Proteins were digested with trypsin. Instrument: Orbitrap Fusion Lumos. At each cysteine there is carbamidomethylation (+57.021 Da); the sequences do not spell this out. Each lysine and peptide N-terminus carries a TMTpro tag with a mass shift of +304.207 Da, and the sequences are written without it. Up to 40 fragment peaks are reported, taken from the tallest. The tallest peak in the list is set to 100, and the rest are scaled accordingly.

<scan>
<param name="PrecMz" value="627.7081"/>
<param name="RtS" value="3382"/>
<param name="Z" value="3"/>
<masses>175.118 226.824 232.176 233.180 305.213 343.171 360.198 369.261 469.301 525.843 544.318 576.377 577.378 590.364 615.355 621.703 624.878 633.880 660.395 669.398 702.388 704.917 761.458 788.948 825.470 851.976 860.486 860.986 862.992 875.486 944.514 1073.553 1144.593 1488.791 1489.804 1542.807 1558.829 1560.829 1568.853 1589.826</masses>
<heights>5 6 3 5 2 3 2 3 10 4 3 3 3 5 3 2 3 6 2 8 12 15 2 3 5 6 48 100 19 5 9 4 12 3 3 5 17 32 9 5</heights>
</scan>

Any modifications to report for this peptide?
None to report.

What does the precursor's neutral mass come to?
Using (m/z − 1.00728) × 3, the mass is 1880.102 Da.

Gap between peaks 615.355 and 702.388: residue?
For a gap of 87.033, the match is serine (S), with residue mass 87.032.

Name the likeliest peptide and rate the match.
KAELESAALNAR (99%)

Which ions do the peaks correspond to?
y1 175.12, tag ion 305.21, y3-NH3 343.17, y3 360.20, b1^2 369.26, b3^2 469.30, b4^2 525.84, y5 544.32, b5^2 590.36, y6 615.36, precursor-H2O^3 621.70, b6-H2O^2 624.88, b6^2 633.88, b7-H2O^2 660.40, b7^2 669.40, y7 702.39, b8^2 704.92, b9^2 761.46, y9 944.51, y10 1073.55, y11 1144.59

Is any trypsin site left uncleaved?
1 altogether: after K1.

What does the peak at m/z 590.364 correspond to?
At m/z 590.364 the ion is b5^2, which denotes the first 5 residues (KAELE), charge 2+.

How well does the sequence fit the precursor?
m/z calculated: 627.7065. Resulting error: +2.6 ppm.